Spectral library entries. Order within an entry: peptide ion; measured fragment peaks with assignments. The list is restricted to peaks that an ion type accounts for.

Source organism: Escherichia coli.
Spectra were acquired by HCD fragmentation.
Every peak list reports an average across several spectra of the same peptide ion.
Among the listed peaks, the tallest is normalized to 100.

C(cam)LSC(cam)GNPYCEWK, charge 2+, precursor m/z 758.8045
129.102 21 y1-H2O
130.086 10 y1-NH3
133.043 29 a1
136.075 25 immonium Y
147.112 13 y1
159.091 15 immonium W
183.112 7 int(LS-H2O)
201.123 4 int(LS)
233.128 10 int(PY-CO)
246.126 100 a2
248.069 6 int(SC(cam))
261.122 7 int(PY)
274.121 13 b2
316.164 3 y2-NH3
332.101 6 int(C(cam)GN)
333.191 18 y2
343.142 6 b3-H2O
361.153 12 b3
364.131 12 int(PYC)
444.222 6 y3-H2O
493.173 20 int(PYCE)
565.242 9 y4
825.357 22 y6
P(correct): 99%

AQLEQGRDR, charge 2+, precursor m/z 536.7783
112.088 18 immonium R-NH3
175.120 93 y1
183.077 29 b2-NH3
200.104 100 b2
307.655 8 y5-NH3 2+
313.188 15 b3
316.168 38 y5 2+
437.232 16 y7 2+
486.245 14 y4-NH3
492.748 10 y8-NH3 2+
527.779 21 parent-H2O 2+
528.269 16 parent-NH3 2+
614.300 20 y5-NH3
631.330 8 y5
743.346 37 y6-NH3
760.369 8 y6
856.429 56 y7-NH3
873.457 11 y7
898.440 37 b8
P(correct): 99%

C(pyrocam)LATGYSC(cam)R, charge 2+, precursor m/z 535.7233
74.061 15 immonium T
86.097 100 immonium L/I
136.075 35 immonium Y
145.097 8 int(AT-CO)
155.082 7 int(AT-H2O)
159.076 29 int(TG)
173.092 11 int(AT)
175.119 28 y1
229.101 24 a2
328.132 22 b3
335.146 8 y2
405.150 5 y3-NH3
411.169 19 b4-H2O
422.182 44 y3
429.182 7 b4
468.188 9 b5-H2O
585.241 26 y4
642.266 41 y5
743.311 11 y6
P(correct): 99%